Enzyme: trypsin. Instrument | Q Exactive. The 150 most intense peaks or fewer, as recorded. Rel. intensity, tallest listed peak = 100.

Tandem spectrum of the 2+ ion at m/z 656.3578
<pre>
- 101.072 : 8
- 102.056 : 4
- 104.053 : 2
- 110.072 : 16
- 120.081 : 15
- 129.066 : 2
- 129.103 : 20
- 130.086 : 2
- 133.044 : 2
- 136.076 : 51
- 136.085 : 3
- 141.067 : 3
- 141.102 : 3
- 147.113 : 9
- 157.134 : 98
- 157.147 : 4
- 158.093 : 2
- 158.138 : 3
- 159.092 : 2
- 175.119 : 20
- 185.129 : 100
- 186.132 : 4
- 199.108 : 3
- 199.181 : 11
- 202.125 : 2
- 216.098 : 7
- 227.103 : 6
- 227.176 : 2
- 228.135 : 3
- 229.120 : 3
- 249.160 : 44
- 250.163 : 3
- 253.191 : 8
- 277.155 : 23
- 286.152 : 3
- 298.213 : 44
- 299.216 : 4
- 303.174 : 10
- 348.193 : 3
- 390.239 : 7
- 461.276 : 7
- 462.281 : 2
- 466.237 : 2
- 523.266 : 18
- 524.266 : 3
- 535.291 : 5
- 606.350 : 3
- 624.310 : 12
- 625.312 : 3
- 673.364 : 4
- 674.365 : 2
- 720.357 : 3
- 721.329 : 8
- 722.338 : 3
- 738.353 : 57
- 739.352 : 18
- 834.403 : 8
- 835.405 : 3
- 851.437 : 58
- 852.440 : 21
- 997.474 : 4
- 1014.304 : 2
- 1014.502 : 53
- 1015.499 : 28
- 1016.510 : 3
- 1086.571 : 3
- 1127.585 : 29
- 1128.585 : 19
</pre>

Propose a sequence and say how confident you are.
AILYLNTGYQR (0.99)

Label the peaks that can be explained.
185.13: b2
157.13: a2
851.44: y7
738.35: y6
1014.50: y8
136.08: imm Y
249.16: LY-CO internal
298.21: b3
1127.59: y9
1015.50: y8 isotope
277.16: LY internal
852.44: y7 isotope
175.12: y1
1128.59: y9 isotope
739.35: y6 isotope
523.27: y4
624.31: y5
199.18: IL-CO internal
303.17: y2
101.07: imm Q
721.33: y6-NH3
834.40: y7-NH3
216.10: NT internal
390.24: ILY internal
461.28: b4
186.13: b2 isotope
299.22: b3 isotope
997.47: y8-NH3
286.15: y2-NH3
524.27: y4 isotope
835.41: y7-NH3 isotope
250.16: LY-CO internal isotope
228.14: LN internal
158.14: a2 isotope
625.31: y5 isotope
1016.51: y8 2nd isotope
722.34: y6-NH3 isotope
466.24: y3
462.28: b4 isotope
158.09: y1-NH3
227.18: IL internal

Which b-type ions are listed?
b2, b3 and b4.

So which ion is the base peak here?
The signal at m/z 185.129 is annotated b2: the first 2 residues (AI), charge 1+.

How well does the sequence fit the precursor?
+2.1 ppm, based on a calculated m/z of 656.3564.